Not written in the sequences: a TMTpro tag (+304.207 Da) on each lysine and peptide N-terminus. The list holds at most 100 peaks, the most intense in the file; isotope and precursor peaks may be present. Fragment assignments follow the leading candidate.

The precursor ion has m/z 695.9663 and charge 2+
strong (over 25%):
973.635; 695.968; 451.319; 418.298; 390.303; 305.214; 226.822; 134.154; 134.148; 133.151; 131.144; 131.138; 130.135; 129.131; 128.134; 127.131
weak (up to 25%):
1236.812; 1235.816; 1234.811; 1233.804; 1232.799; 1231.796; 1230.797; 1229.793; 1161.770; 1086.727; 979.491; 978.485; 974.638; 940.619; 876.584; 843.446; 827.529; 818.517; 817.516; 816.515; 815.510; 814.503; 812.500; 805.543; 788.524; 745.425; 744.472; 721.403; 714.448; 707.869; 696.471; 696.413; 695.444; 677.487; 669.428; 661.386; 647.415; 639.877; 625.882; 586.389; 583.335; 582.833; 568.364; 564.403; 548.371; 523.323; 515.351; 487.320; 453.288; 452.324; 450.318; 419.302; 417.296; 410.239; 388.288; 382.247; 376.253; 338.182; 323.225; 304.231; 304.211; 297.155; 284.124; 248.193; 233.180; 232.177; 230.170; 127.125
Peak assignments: {"451.319": "y1 +K", "564.403": "y2 +L", "677.487": "y3 +L", "805.543": "y4 +Q", "876.584": "y5 +A", "973.635": "y6 +P", "487.320": "y6²⁺", "418.298": "b1 +I", "515.351": "b2 +P", "586.389": "b3 +A", "714.448": "b4 +Q", "827.529": "b5 +L", "940.619": "b6 +L", "788.524": "y4-NH3", "390.303": "a1", "695.968": "parent²⁺", "297.155": "PAQ internal", "410.239": "PAQL internal", "523.323": "PAQLL internal", "305.214": "cleaved tag", "127.125": "tag reporter", "127.131": "tag reporter", "128.134": "tag reporter", "129.131": "tag reporter", "130.135": "tag reporter", "131.138": "tag reporter", "131.144": "tag reporter", "133.151": "tag reporter", "134.148": "tag reporter", "134.154": "tag reporter", "419.302": "b1 M+1", "452.324": "y1 M+1", "696.471": "parent²⁺ M+1", "974.638": "y6 M+1"}
Best candidate: IPAQLLK - 99%
Mods: only the fixed ones
Calculated mass: 1389.9205 Da
Explained intensity: 78%
Bond coverage: 6 of 6
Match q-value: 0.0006
Protein's organism: Bdellovibrio bacteriovorus
Observed mass: 1389.918 Da

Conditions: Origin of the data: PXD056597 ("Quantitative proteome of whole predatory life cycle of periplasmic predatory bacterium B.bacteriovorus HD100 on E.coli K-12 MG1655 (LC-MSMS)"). Sample source (organism): Bdellovibrio bacteriovorus HD100. Sample conditions: strain: HD100 and K-12 MG1655; material: cell pellet; genotype: wild type; medium: Ca/HEPES buffer. Protease for the digest: trypsin. Acquired on Orbitrap Fusion Lumos.